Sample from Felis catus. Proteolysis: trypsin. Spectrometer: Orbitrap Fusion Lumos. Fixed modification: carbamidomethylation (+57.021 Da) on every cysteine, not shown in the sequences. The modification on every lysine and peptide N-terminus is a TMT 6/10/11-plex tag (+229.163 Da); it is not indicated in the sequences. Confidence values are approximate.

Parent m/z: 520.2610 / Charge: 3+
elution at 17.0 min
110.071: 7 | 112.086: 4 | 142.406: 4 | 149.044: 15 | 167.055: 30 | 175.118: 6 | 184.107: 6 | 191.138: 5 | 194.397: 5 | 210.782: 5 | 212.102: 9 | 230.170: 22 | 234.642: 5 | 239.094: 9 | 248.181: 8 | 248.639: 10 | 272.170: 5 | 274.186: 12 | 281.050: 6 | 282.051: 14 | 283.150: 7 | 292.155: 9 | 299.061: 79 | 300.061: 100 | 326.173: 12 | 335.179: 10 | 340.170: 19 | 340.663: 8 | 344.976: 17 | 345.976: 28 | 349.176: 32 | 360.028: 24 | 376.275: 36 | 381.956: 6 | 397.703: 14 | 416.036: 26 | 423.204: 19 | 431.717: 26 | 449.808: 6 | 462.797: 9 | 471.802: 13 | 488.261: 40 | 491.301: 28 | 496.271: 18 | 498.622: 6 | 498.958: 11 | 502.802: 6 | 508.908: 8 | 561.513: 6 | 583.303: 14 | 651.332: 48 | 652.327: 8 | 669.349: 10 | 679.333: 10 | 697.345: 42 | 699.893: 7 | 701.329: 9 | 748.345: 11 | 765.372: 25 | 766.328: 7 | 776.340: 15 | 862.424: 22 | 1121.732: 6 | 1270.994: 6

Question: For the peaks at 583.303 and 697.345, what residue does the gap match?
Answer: The gap amounts to 114.042; the matching residue is asparagine (N) at residue mass 114.043.

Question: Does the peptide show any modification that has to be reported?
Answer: No, there is none to report.

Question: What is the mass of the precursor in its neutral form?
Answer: Result 1557.761 Da; calc: (m/z − 1.00728) × 3.

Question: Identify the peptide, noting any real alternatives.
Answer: EHSNPNCDK, probability 0.99

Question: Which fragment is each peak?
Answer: 110.07 (Imm-H); 230.17 (intact tag); 248.64 (b2^2); 283.15 (b3-H2O^2); 292.16 (b3^2); 326.17 (y3^2); 340.17 (b4-H2O^2); 340.66 (b4-NH3^2); 349.18 (b4^2); 376.28 (y1); 397.70 (b5^2); 423.20 (y5-NH3^2); 431.72 (y5^2); 491.30 (y2); 496.27 (b2); 583.30 (b3); 651.33 (y3); 669.35 (a4); 679.33 (b4-H2O); 697.35 (b4); 748.35 (y4-NH3); 765.37 (y4); 862.42 (y5)

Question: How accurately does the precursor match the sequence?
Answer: The mass error is 0.0 ppm, as the calculated m/z is 520.2610.

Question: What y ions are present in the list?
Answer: y1, y2, y3, y4 and y5.

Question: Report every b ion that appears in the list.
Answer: b2, b3, b4 and b5.